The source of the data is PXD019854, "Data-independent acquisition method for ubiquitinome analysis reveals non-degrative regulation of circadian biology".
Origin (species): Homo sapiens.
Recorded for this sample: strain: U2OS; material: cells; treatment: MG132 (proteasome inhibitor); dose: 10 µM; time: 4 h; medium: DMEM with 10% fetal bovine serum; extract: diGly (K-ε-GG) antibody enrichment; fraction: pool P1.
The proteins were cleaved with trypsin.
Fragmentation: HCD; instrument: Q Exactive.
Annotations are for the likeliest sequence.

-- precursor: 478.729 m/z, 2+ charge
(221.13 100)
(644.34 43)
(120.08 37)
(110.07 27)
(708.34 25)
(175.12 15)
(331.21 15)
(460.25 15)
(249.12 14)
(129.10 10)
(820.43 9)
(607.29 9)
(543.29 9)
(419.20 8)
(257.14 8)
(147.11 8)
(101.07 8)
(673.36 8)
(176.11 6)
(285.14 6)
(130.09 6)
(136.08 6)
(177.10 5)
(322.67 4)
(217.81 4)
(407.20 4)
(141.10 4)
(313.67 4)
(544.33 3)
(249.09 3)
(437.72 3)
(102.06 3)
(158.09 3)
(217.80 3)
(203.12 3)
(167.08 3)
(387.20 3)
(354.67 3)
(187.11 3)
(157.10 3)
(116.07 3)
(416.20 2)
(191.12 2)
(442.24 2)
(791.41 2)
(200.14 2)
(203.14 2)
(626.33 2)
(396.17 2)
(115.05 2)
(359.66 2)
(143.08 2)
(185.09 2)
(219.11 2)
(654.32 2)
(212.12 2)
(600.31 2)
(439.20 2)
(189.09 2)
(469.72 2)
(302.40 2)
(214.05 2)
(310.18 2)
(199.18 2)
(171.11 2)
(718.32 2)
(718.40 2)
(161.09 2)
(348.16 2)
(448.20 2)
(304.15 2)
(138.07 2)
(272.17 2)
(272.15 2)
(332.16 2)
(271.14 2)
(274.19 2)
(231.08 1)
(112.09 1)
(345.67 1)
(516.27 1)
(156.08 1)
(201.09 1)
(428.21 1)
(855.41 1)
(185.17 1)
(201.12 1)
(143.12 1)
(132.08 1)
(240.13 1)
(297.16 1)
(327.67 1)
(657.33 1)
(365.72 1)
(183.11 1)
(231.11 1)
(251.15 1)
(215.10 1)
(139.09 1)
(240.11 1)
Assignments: 175.12 (y1), 274.19 (y2), 331.21 (y3), 460.25 (y4), 607.29 (y5), 304.15 (y5^2), 708.34 (y6), 354.67 (y6^2), 855.41 (y7), 428.21 (y7^2), 249.12 (b2), 158.09 (y1-NH3), 442.24 (y4-H2O), 543.29 (y5-CH4SO), 272.15 (y5-CH4SO^2), 644.34 (y6-CH4SO), 322.67 (y6-CH4SO^2), 345.67 (y6-H2O^2), 791.41 (y7-CH4SO), 419.20 (y7-H2O^2), 231.11 (b2-H2O), 332.16 (b3-H2O), 221.13 (a2), 469.72 (precursor-H2O^2), 129.10 (internal GV-CO), 157.10 (internal GV), 231.08 (internal TM[Oxidation]-H2O), 249.09 (internal TM[Oxidation]), 102.06 (immonium E), 112.09 (immonium R-NH3), 120.08 (immonium F)
Peptide: TFTM[Oxidation]EGVR
ID confidence: confident
Molecular formula: C40H65N11O14S
Monoisotopic mass: 955.4433 Da
Share of listed intensity explained: 61%
Bond coverage: 7 of 7
Organism: Homo sapiens
Precursor neutral mass: 955.443 Da
Stretches of unproven order: none